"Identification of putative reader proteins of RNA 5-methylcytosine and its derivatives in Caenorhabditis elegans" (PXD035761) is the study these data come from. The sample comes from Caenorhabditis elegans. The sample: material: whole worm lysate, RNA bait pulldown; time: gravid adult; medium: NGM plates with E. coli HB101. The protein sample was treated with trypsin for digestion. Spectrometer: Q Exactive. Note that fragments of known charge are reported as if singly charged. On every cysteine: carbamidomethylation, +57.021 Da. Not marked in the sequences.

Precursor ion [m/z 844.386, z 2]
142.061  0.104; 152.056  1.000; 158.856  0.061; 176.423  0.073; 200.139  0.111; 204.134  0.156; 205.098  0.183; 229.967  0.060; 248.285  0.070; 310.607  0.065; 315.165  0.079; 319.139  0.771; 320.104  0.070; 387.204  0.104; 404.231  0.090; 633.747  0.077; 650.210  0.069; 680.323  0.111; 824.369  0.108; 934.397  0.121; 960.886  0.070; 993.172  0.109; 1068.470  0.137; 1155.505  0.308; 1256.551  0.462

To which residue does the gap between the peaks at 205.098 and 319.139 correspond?
Gap 114.041: asparagine (N), residue mass 114.043.

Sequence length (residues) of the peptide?
Length: 15 residues.

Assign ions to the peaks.
* 204.134 = y2
* 680.323 = y6
* 1068.470 = y9
* 1155.505 = y10
* 205.098 = b2
* 319.139 = b3
* 1256.551 = b11
* 315.165 = y3-H2O

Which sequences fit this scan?
- FGNITSCEVM(+15.99)TVEGK - 99%

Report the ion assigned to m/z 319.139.
You are looking at b3 at m/z 319.139, which corresponds to the first 3 residues (FGN), charge 1+.

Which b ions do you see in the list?
b2, b3 and b11.

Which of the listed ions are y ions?
y2, y6, y9 and y10.